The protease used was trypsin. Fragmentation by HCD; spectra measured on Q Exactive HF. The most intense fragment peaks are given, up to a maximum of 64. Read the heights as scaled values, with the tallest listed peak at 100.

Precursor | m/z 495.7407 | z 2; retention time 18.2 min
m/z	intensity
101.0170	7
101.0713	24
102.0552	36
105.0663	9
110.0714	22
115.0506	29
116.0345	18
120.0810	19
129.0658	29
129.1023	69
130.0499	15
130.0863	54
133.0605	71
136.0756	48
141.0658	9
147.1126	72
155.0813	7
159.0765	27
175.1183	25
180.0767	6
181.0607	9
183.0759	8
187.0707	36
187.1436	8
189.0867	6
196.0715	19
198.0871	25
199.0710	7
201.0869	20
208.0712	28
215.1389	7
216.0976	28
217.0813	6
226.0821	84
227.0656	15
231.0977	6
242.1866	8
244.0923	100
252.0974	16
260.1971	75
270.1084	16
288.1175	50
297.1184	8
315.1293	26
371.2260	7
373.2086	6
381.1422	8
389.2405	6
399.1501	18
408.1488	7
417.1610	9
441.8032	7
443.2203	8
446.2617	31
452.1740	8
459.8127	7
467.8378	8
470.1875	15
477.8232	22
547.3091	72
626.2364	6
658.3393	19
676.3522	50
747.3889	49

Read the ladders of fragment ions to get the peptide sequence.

The precursor's neutral mass is 989.467 Da, given m/z 495.7407 and charge 2+.

y ladder (C-terminus first), start = water + proton (19.018):
y1 147.1126: +128.0948 = K
y2 260.1971: +113.0845 = L/I
y3 389.2405: +129.0434 = E
y4 446.2617: +57.0212 = G
y5 547.3091: +101.0474 = T
y6 676.3522: +129.0431 = E
y7 747.3889: +71.0367 = A
Gap between the last y ion and the whole peptide (MH+): 243.09 = a gap that fits D + Q, or E + N, or G + W (order open)

b series from the N-terminal end, starting value H+ (1.007):
b1 116.0345: +115.0272 = possibly D
b2 244.0923: +128.0578 = Q
b3 315.1293: +71.0370 = A

These singly charged ions give only part of the sequence: <gap 115.0272>QAETGELK. L is written for L/I.

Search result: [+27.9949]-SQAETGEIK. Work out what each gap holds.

[+27.9949]-S accounts for the 115.0272 gap (calc. 115.027).
Calculated mass 989.467 Da; observed 989.467 Da.

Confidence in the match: 85%
Lower-ranked matches: S[+27.9949]QAETGEIK	5%
Ions assigned (best match): 244.0923: b(2) | 226.0821: b(2)-H2O | 260.1971: y(2) | 547.3091: y(5) | 147.1126: y(1) | 129.1023: y(1)-H2O | 130.0863: y(1)-NH3 | 288.1175: internal-ETG | 676.3522: y(6) | 747.3889: y(7) | 187.0707: internal-GE | 102.0552: imm(E) | 446.2617: y(4) | 216.0976: a(2) | 159.0765: internal-TG | 315.1293: b(3) | 101.0713: imm(Q) | 201.0869: internal-AE | 658.3393: y(6)-H2O | 116.0345: b(1) | 270.1084: internal-ETG-H2O | 227.0656: b(2)-NH3 | 141.0658: internal-TG-H2O | 417.1610: internal-ETGE | 183.0759: internal-AE-H2O | 242.1866: y(2)-H2O | 297.1184: b(3)-H2O | 371.2260: y(3)-H2O | 231.0977: internal-ET | 389.2405: y(3)